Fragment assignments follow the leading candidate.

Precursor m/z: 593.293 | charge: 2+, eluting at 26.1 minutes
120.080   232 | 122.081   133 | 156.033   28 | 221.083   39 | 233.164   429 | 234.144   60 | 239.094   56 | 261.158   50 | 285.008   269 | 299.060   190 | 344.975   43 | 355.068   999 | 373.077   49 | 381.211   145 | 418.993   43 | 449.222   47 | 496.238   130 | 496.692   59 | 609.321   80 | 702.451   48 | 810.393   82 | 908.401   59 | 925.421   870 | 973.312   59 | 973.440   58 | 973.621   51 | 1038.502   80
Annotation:
  234.144 y2 +SK
  381.211 y3 +F
  496.238 y4 +D
  609.321 y5 +L
  810.393 y7 +NS
  925.421 y8 +D
  1038.502 y9 +I
  261.158 b2 +FI
  908.401 y8-NH3
  233.164 a2
  120.080 imm. F
Best candidate: FIDNSLDFSK - 99%
Monoisotopic mass: 1184.5714 Da | Intensity explained: 51% | Cleavages seen: 7 of 9 | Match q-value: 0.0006 | Protein match: Dynein heavy chain (SS50377_13669, V6LPW3) | Position in protein: 1010-1019 | Taxon: Spironucleus salmonicida | Order not fixed by the main ion series: N4-S5, S9-K10

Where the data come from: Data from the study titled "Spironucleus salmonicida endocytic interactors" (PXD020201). The sample under study is from Spironucleus salmonicida. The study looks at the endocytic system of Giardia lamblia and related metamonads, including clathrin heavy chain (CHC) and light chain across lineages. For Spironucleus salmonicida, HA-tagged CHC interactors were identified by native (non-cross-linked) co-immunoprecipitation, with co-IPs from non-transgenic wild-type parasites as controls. Sample details: extract: native anti-HA co-immunoprecipitation eluate. Cleaved with trypsin. The instrument in this experiment was Orbitrap Fusion Lumos.